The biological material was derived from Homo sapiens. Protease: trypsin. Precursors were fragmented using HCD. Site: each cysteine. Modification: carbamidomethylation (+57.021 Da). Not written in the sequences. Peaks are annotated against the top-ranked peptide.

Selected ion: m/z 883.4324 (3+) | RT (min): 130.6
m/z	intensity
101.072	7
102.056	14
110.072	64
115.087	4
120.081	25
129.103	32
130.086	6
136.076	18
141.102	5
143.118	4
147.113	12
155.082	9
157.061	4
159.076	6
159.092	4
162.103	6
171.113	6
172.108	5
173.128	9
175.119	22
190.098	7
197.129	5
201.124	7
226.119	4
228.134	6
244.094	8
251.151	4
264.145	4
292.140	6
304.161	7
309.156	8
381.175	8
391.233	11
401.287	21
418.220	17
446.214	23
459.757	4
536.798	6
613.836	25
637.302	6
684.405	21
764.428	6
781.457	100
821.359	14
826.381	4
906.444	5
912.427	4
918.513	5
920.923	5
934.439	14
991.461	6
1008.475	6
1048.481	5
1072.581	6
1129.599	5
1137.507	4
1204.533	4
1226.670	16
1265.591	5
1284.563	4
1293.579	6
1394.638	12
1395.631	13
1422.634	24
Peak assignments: y1 = 175.119, y3 = 401.287, y6 = 684.405, y7 = 781.457, y7 2+ = 391.233, y8 = 918.513, y8 2+ = 459.757, y10 = 1072.581, y10 2+ = 536.798, y11 = 1129.599, y12 = 1226.670, y12 2+ = 613.836, b7 = 821.359, b8 = 934.439, b9 = 991.461, b10 = 1048.481, b13 = 1293.579, b14 = 1422.634, y7-NH3 = 764.428, b12-H2O = 1204.533, a2 = 155.082, a8 = 906.444, a13 = 1265.591, a14 = 1394.638, internal-IG-CO = 143.118, internal-SA = 159.076, internal-IG = 171.113, internal-IGG = 228.134, internal-PGH = 292.140, internal-PGPG = 309.156, internal-EPGP = 381.175, internal-PGPGH = 446.214, immonium Q = 101.072, immonium E = 102.056, immonium H = 110.072, immonium F = 120.081, immonium Y = 136.076, a14 isotope = 1395.631
Interpretation: (-17.03)-QADRYGFIGGSSAEPGPGHPPADLIR (99%)
Mods: cyclisation to pyroglutamate on the N-terminus
Backbone bonds with an ion: 13 of 25
Source protein: Carabin (TBC1D10C, Q8IV04)
Species: Homo sapiens
Order not fixed by the main ion series: Q1-F7, S11-A13, P17-G18, P21-D23